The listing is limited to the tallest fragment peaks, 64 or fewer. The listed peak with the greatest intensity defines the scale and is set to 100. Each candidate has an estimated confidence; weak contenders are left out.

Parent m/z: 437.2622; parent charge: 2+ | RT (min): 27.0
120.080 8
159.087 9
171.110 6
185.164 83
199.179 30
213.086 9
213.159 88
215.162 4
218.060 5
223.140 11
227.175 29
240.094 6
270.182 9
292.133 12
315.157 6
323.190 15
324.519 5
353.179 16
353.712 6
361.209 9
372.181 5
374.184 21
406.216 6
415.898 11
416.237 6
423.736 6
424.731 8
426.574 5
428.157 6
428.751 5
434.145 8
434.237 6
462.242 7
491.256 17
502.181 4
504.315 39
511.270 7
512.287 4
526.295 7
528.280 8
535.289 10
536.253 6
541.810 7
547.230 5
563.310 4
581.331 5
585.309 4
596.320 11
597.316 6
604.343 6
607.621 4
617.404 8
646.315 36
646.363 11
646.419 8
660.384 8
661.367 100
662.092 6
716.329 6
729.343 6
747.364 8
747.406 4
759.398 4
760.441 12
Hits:
* IVGLGTWK | very high
Modifications: none | Chemical formula: C42H68N10O10 | Calculated monoisotopic mass: 872.5120 Da | Mass error: -2.4 ppm | Explained intensity: 40% | Backbone bonds with an ion: 5 of 7 | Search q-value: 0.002 | Taxon: Homo sapiens | Observed mass: 872.510 Da | Termini: one end was not made by the enzyme
Matched peaks:
  434.237 y3
  491.256 y4
  604.343 y5
  661.367 y6
  760.441 y7
  213.159 b2
  270.182 b3
  416.237 y3-H2O
  185.164 a2
  428.751 precursor-NH3^2+

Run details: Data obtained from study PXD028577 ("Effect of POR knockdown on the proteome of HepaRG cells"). The sample analysed here came from Homo sapiens. Sample conditions: strain: HepaRG; material: differentiated HepaRG cells; genotype: vector control. Peptides were produced with trypsin as the protease. Acquired on 6550 iFunnel Q-TOF LC/MS.